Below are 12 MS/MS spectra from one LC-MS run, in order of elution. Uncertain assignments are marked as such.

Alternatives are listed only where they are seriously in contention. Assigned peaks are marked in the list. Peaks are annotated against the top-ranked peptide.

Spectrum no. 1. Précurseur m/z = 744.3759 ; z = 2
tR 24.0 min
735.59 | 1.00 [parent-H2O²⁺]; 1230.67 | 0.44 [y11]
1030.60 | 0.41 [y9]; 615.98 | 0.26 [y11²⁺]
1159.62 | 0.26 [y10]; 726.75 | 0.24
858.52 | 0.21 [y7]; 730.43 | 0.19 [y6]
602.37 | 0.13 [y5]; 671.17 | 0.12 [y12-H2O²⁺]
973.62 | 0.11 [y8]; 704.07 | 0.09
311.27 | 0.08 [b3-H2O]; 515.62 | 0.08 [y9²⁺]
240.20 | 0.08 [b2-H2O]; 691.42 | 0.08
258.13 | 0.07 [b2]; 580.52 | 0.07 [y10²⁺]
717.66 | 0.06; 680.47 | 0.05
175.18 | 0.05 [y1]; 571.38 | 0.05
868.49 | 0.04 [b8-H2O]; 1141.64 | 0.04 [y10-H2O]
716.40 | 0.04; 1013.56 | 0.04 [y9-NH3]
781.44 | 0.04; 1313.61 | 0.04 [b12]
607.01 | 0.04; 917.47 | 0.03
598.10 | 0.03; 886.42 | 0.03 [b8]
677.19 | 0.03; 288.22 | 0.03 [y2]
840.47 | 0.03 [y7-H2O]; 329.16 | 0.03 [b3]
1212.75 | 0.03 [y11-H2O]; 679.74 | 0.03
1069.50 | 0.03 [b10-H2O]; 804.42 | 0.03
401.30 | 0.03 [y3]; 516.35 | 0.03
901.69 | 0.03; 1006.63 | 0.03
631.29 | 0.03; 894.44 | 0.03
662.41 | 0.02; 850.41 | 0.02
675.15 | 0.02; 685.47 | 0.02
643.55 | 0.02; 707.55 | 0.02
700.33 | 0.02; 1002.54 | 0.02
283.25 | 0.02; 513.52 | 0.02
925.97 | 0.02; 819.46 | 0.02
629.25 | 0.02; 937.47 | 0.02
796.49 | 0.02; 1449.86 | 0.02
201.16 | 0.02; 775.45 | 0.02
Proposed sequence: EQAEGDKQSNIIR (confidence 99%)
Specificity: one end was not made by the enzyme

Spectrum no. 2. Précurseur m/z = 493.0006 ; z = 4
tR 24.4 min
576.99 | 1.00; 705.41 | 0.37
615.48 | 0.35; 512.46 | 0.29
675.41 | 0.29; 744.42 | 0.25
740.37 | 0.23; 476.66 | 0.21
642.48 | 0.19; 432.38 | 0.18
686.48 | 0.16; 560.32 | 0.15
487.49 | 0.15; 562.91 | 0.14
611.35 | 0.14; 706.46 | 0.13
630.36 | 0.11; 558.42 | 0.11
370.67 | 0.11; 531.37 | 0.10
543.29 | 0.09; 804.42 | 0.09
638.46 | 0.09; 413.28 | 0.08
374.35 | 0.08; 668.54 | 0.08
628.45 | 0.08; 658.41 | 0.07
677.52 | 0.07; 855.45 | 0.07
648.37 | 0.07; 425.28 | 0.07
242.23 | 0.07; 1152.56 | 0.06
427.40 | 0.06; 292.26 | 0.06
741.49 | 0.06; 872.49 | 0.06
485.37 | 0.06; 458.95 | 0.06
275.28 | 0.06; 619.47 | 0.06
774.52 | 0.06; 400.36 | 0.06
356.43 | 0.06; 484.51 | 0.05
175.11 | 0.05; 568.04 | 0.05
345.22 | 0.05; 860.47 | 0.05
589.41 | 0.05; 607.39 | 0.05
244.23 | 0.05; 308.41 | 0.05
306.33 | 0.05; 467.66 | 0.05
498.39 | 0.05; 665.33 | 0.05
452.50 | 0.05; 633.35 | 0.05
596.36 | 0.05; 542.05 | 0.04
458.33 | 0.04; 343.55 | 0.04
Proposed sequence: unknown

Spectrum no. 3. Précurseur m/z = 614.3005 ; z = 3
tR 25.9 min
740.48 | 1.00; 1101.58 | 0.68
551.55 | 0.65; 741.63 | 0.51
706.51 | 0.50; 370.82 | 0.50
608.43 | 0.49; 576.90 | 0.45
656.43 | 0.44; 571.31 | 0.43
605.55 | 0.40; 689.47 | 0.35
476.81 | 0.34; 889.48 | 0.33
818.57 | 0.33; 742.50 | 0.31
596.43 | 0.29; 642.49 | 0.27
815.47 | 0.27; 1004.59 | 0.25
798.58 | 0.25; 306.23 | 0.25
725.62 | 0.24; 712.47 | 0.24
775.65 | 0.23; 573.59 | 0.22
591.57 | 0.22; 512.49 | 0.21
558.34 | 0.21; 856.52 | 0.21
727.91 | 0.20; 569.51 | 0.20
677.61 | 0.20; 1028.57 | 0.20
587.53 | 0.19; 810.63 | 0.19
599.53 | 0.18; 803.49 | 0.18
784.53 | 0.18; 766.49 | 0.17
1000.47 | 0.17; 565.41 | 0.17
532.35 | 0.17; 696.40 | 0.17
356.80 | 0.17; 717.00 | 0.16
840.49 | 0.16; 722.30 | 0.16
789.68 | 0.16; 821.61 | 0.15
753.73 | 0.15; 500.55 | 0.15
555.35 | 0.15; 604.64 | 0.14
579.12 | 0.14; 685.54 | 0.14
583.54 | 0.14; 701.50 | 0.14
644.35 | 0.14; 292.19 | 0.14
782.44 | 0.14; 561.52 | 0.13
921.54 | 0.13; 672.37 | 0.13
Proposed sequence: no reliable match

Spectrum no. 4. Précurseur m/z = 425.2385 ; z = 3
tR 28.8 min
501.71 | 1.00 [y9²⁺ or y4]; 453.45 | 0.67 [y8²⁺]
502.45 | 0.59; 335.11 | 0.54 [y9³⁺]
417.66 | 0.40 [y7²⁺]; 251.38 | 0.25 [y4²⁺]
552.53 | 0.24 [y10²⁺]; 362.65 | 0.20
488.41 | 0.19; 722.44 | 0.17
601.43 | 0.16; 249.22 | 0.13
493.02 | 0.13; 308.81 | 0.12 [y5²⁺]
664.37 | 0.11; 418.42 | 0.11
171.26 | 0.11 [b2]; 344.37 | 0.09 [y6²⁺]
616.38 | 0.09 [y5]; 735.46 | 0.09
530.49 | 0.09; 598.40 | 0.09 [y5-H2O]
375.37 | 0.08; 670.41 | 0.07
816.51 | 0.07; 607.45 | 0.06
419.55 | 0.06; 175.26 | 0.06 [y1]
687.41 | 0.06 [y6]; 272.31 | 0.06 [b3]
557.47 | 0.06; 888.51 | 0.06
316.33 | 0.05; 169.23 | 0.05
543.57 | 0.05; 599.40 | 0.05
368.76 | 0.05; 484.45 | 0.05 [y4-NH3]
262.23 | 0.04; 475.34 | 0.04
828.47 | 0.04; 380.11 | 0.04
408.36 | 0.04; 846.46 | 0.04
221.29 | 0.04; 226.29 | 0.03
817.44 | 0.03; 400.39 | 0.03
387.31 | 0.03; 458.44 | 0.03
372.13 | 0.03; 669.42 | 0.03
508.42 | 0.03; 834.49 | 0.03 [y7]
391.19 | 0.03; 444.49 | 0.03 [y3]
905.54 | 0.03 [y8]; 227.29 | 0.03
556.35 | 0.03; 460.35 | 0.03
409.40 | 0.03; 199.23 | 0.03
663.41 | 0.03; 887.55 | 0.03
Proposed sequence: GLTPAFAN(deam)GIRR (confidence 55%)

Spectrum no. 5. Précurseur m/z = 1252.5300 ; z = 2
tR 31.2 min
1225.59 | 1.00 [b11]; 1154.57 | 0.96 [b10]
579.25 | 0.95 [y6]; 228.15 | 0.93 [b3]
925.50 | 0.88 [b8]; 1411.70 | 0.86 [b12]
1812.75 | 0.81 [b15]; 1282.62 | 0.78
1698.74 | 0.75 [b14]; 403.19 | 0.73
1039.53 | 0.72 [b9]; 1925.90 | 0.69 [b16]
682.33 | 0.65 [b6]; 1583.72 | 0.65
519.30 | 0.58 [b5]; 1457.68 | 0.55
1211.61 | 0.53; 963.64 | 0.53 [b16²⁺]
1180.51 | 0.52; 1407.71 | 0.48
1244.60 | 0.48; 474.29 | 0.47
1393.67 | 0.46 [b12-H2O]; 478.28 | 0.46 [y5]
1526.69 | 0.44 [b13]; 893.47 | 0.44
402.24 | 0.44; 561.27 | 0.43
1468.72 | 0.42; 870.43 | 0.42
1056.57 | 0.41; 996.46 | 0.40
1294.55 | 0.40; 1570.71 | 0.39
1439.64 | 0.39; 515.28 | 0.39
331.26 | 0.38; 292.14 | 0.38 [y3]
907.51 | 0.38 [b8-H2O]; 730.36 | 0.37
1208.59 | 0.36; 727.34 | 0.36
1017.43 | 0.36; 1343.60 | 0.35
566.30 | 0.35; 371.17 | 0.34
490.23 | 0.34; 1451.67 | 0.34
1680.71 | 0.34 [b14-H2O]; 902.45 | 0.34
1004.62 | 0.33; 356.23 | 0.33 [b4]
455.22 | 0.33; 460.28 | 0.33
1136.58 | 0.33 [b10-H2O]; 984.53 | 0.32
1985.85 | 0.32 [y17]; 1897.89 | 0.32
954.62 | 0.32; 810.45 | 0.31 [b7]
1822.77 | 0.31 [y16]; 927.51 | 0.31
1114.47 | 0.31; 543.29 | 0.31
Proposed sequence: GAVQYYKDNDAWDD(cam)NLTEGDSA (confidence 30%); else GAVQYYKDNDAWD(cam)DNLTEGDSA (confidence 30%); else GAVQYYKDND(cam)AWDDNLTEGDSA (confidence 10%)

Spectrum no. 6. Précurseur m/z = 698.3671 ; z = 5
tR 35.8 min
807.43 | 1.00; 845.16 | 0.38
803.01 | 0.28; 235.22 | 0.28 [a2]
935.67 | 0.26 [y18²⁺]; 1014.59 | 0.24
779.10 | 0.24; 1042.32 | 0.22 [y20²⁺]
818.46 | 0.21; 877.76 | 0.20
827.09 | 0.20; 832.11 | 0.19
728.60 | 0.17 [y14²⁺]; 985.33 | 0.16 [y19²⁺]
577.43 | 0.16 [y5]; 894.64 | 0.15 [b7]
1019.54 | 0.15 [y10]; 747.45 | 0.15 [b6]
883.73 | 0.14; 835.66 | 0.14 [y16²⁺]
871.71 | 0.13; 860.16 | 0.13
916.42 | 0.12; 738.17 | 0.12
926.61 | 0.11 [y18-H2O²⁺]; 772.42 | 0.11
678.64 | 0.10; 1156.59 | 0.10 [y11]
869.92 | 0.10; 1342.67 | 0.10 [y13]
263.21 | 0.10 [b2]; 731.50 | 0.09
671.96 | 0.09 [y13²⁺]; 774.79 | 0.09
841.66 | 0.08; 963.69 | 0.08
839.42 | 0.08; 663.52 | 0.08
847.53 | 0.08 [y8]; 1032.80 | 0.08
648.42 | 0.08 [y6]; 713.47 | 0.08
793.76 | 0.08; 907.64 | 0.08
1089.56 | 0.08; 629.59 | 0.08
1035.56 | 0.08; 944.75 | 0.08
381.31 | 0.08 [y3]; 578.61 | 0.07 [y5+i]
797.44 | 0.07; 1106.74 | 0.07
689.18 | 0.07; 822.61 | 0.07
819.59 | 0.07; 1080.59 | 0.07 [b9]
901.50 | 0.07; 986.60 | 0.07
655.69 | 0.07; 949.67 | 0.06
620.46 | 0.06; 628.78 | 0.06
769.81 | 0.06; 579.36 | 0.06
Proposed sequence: YVLSQRFDAPVKNVEATILGEHGDAQAPVFSK isolated at M+1 (confidence 98%)

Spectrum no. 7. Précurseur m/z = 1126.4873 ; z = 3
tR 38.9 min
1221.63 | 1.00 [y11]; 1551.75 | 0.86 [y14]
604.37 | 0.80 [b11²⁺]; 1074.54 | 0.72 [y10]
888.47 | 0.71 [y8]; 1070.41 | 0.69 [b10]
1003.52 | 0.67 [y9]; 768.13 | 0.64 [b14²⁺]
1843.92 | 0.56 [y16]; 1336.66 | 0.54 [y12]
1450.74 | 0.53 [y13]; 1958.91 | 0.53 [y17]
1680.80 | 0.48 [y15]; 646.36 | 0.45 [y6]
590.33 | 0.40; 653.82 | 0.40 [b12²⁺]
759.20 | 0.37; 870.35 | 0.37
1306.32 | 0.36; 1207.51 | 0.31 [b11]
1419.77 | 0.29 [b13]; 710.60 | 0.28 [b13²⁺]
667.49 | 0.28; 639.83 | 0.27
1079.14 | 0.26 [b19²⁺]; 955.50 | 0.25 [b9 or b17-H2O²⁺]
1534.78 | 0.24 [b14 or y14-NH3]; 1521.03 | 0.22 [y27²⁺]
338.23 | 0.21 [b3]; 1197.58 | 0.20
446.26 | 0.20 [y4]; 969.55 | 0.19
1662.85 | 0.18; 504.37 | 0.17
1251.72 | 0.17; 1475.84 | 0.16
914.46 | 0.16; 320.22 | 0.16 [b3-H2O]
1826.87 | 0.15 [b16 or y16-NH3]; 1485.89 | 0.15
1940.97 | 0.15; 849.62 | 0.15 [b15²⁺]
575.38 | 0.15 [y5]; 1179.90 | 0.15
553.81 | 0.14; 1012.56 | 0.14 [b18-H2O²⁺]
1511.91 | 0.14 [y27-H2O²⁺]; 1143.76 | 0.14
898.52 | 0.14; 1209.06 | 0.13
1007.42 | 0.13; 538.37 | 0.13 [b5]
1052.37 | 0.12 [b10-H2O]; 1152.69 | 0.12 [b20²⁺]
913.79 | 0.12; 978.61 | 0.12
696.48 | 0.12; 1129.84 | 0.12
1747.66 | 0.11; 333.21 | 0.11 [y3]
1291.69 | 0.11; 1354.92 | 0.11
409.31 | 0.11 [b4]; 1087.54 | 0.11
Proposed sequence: LSHAEEC(cam)GADHVIDYETNDFADEIAELTGR (confidence 90%)

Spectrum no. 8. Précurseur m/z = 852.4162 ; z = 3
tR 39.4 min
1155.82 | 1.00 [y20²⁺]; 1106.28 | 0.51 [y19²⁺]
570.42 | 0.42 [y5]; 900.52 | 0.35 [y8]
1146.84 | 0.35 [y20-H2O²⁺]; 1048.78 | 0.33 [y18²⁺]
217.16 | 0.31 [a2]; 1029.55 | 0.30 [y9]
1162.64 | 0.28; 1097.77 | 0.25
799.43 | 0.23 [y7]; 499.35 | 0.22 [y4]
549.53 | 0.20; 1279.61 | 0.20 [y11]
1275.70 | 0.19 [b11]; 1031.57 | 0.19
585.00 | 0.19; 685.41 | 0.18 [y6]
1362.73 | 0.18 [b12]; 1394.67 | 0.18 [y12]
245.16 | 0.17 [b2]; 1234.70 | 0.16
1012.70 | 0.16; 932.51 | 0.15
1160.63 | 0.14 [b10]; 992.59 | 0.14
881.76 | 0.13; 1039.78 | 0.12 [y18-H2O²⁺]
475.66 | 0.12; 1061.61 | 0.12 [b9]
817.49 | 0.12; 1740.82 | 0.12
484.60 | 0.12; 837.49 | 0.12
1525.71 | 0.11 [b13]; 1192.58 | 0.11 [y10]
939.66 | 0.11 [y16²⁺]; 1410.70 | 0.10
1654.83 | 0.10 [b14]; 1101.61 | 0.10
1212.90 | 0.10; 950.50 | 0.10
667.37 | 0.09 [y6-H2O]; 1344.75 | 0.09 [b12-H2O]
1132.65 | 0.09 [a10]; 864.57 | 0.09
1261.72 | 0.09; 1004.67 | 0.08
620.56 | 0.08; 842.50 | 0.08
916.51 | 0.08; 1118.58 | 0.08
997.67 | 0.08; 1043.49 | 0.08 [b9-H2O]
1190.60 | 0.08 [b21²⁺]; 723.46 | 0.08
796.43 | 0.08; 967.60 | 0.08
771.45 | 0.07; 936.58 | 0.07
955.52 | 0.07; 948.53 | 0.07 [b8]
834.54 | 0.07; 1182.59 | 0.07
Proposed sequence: MIVDAFDRLVDSYETNDAPNLR isolated at M+1 (confidence 99%)

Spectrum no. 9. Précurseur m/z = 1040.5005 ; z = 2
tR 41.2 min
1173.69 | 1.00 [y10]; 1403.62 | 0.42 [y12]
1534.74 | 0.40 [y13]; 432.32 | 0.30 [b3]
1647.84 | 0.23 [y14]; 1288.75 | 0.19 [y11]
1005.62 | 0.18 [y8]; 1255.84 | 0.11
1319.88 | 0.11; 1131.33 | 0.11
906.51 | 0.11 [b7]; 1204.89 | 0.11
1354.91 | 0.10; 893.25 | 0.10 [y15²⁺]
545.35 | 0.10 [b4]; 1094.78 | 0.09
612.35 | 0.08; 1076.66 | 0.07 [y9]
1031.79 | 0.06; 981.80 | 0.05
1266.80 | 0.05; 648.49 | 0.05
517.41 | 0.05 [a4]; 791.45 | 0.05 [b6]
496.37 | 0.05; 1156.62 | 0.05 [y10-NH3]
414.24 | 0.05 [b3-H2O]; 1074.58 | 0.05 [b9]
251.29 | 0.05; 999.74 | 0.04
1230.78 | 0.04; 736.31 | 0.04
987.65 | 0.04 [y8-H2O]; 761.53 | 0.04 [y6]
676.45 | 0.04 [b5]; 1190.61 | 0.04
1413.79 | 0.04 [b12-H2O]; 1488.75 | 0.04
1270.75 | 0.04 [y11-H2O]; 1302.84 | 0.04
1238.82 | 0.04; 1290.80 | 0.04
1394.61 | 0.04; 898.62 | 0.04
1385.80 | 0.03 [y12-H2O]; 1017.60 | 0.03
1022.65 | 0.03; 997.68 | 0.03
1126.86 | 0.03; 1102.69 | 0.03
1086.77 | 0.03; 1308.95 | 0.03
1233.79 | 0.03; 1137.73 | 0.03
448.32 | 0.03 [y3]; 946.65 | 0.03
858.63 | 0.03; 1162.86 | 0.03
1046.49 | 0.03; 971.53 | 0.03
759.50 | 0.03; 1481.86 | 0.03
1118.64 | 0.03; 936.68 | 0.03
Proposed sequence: FFHLMDDPAPFLAELC(cam)R isolated at M+1 (confidence 99%)

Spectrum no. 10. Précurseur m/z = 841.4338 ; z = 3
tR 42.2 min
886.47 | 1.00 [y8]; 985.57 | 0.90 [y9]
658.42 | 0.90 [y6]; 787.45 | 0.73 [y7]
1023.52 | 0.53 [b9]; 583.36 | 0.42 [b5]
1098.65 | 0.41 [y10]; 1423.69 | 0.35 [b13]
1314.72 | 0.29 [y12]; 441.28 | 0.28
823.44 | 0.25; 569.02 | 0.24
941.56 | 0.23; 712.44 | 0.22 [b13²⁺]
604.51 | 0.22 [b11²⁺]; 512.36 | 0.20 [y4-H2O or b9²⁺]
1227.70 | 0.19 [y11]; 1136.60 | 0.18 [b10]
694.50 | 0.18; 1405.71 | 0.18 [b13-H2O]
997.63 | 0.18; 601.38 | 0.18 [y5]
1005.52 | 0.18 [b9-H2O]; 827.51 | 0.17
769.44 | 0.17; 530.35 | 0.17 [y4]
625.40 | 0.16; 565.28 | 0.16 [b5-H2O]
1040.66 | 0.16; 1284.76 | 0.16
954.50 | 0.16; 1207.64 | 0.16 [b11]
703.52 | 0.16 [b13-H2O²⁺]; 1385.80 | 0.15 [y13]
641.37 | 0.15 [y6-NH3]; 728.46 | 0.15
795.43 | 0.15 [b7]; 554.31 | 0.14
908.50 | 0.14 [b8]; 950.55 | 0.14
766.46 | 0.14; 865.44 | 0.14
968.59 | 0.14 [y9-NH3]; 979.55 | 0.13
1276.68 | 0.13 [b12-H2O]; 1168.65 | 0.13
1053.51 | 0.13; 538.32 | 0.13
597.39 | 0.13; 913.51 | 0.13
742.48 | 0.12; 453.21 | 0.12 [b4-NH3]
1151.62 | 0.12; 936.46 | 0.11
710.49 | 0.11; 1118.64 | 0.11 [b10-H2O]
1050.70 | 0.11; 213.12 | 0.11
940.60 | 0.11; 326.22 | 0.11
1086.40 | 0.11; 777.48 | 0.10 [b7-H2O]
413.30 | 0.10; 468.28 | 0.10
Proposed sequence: QEPDIPDLDLASEIVVEGAQINR isolated at M+1 (confidence 99%)

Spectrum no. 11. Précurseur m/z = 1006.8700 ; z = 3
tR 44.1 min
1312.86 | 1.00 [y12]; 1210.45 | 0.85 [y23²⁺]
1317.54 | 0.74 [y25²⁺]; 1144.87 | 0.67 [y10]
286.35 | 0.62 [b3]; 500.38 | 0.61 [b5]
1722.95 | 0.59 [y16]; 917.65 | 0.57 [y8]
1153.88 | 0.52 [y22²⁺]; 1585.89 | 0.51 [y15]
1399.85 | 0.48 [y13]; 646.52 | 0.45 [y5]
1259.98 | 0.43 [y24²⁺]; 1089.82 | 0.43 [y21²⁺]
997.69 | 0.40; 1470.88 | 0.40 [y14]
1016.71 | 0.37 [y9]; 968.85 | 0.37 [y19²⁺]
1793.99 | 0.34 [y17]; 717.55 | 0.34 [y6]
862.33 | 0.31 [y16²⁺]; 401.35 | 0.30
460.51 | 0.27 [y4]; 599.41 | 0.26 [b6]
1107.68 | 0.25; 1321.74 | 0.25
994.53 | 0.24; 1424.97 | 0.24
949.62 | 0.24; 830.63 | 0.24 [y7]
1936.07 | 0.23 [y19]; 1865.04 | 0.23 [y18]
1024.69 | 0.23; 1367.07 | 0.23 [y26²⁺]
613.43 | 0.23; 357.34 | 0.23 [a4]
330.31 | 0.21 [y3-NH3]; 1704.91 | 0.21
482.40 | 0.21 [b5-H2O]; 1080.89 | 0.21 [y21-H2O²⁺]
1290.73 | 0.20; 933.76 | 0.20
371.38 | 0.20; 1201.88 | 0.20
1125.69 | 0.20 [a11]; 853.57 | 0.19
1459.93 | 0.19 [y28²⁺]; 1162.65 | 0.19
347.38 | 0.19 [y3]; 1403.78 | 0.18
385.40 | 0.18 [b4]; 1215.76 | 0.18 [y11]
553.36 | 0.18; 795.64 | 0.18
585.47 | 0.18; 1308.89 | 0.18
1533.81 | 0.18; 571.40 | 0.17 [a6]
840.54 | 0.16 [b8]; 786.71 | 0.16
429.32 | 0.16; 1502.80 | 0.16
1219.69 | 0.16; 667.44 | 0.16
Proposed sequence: VADVDVLQEIAAAHDASPAQVSLAWLLSK isolated at M+1 (confidence 99%)

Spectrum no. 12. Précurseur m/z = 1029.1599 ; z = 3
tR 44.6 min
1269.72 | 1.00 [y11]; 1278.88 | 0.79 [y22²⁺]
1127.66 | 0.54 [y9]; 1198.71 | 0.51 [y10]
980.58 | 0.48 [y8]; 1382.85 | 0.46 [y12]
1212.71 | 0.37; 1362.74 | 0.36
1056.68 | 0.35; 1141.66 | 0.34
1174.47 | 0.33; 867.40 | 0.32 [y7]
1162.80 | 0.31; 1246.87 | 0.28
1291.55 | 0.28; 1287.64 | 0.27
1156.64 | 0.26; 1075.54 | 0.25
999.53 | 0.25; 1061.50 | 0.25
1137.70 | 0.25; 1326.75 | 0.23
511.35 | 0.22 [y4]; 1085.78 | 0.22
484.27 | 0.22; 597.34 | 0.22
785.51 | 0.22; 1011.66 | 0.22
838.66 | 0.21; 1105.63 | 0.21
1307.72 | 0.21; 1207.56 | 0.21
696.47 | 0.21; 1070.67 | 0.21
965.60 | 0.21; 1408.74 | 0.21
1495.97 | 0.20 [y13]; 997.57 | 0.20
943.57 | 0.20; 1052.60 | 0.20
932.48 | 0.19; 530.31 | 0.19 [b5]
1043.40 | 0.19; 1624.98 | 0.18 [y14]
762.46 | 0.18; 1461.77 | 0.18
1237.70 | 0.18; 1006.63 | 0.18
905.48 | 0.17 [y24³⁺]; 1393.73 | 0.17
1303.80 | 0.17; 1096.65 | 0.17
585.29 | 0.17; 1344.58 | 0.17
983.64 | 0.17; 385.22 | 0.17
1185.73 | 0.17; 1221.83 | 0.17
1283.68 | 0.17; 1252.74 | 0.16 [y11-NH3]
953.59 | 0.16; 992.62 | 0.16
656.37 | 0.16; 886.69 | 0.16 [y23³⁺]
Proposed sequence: EIEGTPNDEEAM(ox)EELIAAFLDQIH(cam)VAK (confidence 30%); else EIEGTPNDEEAM(ox)EELIAAFLD(cam)QIHVAK (confidence 5%)

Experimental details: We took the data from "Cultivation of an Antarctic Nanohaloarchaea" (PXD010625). Experimental condition: run type: fraction series; organism: Candidatus Nanohaloarchaeum antarcticus with Halorubrum lacusprofundi (enrichment co-culture); material: cells (whole cell protein extract); extract: SDS-PAGE gel slice, in-gel trypsin digest; fraction: gel slice below 52 kDa. Digestion enzyme: trypsin. The mass spectrometer was Orbitrap Fusion Lumos. Expect fragment mass errors of up to 0.5 m/z.